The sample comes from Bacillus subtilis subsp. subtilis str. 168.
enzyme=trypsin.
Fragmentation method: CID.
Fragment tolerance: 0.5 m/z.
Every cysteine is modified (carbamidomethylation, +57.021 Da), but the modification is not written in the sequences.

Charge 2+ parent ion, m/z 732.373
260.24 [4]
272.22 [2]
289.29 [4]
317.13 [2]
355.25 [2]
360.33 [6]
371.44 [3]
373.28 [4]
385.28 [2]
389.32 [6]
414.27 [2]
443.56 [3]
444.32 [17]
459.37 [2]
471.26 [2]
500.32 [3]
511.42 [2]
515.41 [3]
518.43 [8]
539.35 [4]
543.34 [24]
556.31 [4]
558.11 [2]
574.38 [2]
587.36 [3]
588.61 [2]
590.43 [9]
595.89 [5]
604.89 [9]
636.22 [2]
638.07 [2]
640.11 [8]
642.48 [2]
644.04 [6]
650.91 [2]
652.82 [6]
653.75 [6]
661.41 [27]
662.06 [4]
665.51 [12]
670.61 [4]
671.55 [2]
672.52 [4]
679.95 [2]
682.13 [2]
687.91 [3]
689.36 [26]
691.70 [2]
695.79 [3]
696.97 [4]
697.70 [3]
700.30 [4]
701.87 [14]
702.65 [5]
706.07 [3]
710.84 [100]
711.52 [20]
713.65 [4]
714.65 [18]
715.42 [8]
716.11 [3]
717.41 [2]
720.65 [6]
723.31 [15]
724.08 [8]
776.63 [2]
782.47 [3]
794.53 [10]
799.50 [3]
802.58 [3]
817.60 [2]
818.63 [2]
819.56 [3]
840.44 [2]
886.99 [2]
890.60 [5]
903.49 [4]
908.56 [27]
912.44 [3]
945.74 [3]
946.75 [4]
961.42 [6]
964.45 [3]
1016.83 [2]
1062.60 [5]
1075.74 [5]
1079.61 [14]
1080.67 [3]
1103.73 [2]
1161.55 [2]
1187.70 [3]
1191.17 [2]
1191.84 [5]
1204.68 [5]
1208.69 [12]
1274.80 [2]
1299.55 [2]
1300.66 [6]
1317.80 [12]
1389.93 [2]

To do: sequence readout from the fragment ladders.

The precursor is at m/z 732.373, its charge is 2+, and its neutral mass is 1462.731 Da.

y ions in order from the C-terminus, measured from water plus a proton (19.018):
y2 260.24: +241.22 = a mass that would fit K/Q + L/I
y3 389.32: +129.08 = E
y4 518.43: +129.11 = E
y5 665.51: +147.08 = F
y6 794.53: +129.02 = E
y7 908.56: +114.03 = N
y(n) 1079.61: +171.05 = a mass that would fit G + N
y(n) 1208.69: +129.08 = E
Subtracting the last y ion from MH+: 255.05 = a mass that would fit R + V

b series read N-terminus first; origin at a proton (1.007):
b(n) 385.28: +384.27 = a gap of unknown composition
b(n) 670.61: +285.33 = a mass that would fit E + R, or V + W
b(n) 799.50: +128.89 = E
b(n) 1075.74: +276.24 = a mass that would fit E + F, or E + M(+15.99), or L/I + Y
b(n) 1204.68: +128.94 = E
b(n) 1317.80: +113.12 = L/I
Delta (MH+ - H2O - last b): 127.93 = K/Q

Result: <255.05>E<171.05>NEFEEL(K/Q), incomplete where a mass is shown. Leu and Ile weigh the same, so both are written L.

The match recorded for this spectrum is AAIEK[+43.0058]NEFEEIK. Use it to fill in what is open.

The gap of 255.05 is AAI, calculated 255.158.
The gap of 171.05 is K[+43.0058], calculated 171.101.
Total: 1462.730 Da calculated, 1462.731 Da from the precursor.

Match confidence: fairly confident, 90%
Ions assigned: 908.56 is y7 | 661.41 is y10^2+ | 723.31 is precursor-H2O^2+ | 1079.61 is y8 | 665.51 is y5 | 1208.69 is y9 | 1317.80 is b11 | 794.53 is y6 | 604.89 is y9^2+ | 518.43 is y4 | 389.32 is y3 | 1300.66 is b11-NH3 | 1062.60 is y8-NH3 | 1075.74 is b9 | 890.60 is y7-H2O | 1204.68 is b10 | 670.61 is b6 | 260.24 is y2 | 539.35 is b5-NH3 | 799.50 is b7 | 371.44 is y3-H2O | 1080.67 is y8 isotope | 1187.70 is b10-NH3 | 782.47 is b7-NH3 | 385.28 is b4 | 642.48 is a6 | 671.55 is b6 isotope